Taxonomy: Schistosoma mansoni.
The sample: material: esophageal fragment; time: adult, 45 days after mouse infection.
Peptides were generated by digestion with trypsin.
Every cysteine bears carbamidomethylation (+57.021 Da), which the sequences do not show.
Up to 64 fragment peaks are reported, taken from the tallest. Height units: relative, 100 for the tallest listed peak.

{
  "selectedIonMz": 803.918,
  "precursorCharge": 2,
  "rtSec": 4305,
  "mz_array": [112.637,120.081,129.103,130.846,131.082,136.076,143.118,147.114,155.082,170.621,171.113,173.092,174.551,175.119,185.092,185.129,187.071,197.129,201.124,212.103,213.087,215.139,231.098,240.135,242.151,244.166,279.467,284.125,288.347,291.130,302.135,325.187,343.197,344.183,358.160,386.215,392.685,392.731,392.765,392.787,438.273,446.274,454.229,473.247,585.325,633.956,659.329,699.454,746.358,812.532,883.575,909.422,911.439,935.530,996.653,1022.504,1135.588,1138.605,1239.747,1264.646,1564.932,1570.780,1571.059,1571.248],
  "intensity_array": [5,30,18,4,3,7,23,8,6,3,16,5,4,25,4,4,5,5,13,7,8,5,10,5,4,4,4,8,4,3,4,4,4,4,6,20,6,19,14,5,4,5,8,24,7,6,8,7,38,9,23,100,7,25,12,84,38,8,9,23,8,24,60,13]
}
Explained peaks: 136.076 Y immonium, 143.118 a2, 155.082 int AT-H2O, 171.113 b2, 173.092 int AT, 175.119 y1, 185.092 int SP, 185.129 int LA, 201.124 int LS, 212.103 int PN, 213.087 int TE-H2O, 231.098 int TE, 242.151 b3, 284.125 int ATE-H2O, 302.135 int ATE, 325.187 b4-H2O, 343.197 b4, 344.183 int TEI, 386.215 y3, 454.229 b5-H2O, 473.247 y4, 585.325 b6, 746.358 y6, 909.422 y7, 1022.504 y8, 1135.588 y9, 1264.646 y10
Match: GLATEILYCLSPNR [near certain]
Modifications: only the fixed ones
Elemental formula: C70H115N19O22S
Share of listed intensity explained: 56%
Backbone bonds with an ion: 10 of 13
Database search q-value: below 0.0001
Species: Schistosoma mansoni
Neutral mass: 1605.821 Da
Order not shown by the fragments: G1-L2, C9-L10, P12-N13